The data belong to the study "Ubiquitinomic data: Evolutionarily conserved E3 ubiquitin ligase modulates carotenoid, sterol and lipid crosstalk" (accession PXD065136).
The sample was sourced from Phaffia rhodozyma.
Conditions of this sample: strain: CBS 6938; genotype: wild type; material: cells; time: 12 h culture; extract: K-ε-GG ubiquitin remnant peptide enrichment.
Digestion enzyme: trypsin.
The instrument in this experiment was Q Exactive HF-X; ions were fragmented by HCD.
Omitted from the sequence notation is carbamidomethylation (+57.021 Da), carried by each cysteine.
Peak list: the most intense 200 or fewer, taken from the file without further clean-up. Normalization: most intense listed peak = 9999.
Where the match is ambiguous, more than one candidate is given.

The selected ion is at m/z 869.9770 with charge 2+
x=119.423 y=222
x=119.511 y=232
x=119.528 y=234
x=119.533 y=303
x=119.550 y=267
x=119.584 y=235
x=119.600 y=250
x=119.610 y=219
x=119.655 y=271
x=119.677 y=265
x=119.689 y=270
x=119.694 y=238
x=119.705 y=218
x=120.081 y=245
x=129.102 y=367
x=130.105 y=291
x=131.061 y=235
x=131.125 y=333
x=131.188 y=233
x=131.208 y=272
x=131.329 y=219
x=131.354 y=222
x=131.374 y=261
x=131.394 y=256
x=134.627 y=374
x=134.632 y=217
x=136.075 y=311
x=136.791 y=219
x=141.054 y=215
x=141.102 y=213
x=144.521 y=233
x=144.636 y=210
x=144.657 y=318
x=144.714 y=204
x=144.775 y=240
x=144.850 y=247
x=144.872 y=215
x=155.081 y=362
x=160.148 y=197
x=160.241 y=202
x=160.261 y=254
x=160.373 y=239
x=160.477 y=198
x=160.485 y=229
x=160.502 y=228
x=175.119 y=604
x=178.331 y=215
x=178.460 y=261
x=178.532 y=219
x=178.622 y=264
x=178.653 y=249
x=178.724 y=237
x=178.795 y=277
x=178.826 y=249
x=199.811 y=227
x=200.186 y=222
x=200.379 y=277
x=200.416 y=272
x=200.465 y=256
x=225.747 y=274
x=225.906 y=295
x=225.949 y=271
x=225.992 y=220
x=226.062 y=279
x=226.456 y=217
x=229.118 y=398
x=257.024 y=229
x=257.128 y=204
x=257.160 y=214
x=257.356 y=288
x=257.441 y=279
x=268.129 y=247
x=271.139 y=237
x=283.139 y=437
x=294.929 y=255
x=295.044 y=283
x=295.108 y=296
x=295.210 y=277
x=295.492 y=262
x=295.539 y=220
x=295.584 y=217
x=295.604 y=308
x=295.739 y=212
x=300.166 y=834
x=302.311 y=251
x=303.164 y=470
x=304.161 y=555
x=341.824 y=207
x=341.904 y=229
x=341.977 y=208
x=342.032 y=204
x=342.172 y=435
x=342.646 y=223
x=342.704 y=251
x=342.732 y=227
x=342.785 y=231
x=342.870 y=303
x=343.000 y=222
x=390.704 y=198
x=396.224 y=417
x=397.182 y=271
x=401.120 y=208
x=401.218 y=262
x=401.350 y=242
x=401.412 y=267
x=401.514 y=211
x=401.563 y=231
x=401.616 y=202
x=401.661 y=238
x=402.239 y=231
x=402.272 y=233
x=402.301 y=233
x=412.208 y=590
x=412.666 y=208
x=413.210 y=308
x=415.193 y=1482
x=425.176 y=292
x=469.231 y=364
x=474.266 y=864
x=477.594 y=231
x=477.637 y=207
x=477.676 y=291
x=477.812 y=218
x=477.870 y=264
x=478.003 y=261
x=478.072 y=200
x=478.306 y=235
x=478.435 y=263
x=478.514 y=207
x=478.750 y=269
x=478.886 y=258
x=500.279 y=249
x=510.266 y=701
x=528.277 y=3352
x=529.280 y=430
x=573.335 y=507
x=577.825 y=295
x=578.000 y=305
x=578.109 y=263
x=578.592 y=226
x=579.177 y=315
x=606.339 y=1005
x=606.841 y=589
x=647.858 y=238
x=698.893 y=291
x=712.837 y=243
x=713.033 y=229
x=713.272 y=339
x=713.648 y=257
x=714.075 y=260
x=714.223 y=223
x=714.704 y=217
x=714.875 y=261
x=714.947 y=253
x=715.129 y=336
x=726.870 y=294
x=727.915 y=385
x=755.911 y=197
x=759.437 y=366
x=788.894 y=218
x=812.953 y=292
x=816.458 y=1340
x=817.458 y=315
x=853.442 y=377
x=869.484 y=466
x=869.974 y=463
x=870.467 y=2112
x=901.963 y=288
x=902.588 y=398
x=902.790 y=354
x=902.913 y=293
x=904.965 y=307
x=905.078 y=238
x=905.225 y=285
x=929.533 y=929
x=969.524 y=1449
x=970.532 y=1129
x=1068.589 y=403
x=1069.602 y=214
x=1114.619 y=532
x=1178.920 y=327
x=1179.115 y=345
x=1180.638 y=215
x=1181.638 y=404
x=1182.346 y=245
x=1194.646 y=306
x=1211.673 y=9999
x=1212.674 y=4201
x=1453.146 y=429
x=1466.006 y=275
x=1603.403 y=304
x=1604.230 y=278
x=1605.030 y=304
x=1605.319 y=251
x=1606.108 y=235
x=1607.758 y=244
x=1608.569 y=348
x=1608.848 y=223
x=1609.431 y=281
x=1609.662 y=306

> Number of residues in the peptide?
The peptide has 16 residues.

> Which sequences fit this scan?
IDGK[GG]PGQLGSVVGIER
Assignment confidence: almost certain

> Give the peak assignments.
155.081 is internal PG; 175.119 is y_1; 229.118 is b_2; 268.129 is b_3-H2O; 283.139 is internal PGQ; 300.166 is internal GK[GG]; 304.161 is y_2; 396.224 is internal PGQL; 415.193 is internal DGK[GG]; 474.266 is y_4; 500.279 is a_4; 510.266 is b_4-H2O; 528.277 is b_4; 529.280 is b_4 iso1; 573.335 is y_5; 606.339 is y_12++; 606.841 is y_12++ iso1; 759.437 is y_7; 816.458 is y_8; 817.458 is y_8 iso1; 869.974 is parent++; 929.533 is y_9; 1114.619 is y_11; 1194.646 is y_12-NH3; 1211.673 is y_12; 1212.674 is y_12 iso1

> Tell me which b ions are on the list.
b2 and b4.